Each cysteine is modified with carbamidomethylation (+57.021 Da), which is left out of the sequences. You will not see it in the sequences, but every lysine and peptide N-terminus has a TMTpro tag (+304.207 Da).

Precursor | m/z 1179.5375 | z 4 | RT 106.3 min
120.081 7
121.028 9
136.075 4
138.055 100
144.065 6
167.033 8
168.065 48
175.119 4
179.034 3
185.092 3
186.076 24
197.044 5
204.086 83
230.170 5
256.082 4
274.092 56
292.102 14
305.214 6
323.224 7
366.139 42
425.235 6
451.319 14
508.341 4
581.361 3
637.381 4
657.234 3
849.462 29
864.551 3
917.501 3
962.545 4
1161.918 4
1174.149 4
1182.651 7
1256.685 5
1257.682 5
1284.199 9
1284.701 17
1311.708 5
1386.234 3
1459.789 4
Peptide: YLGNATAIFFLPDEGK, glycosylated (about 2351 Da of glycan, composition uncertain) [high]
Observed mass: 4714.121 Da
Peak identities: 451.319 = y1 +K; 508.341 = y2 +G; 637.381 = y3 +E; 849.462 = y5 +PD; 425.235 = y5^2; 962.545 = y6 +L; 1256.685 = y8 +FF; 581.361 = b2 +YL; 138.055 = ox HexNAc fragment; 144.065 = ox HexNAc fragment; 168.065 = ox HexNAc-2H2O; 186.076 = ox HexNAc-H2O; 204.086 = ox HexNAc; 366.139 = ox HexHexNAc; 1182.651 = Y0^2; 1284.199 = Y1^2; 120.081 = Imm-F; 136.075 = Imm-Y; 305.214 = whole tag; 1257.682 = y8 isotope; 1284.701 = Y1^2 isotope

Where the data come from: Species of origin: Homo sapiens. The protease used was trypsin. Fragment spectra were generated by HCD and measured on Orbitrap Exploris 480.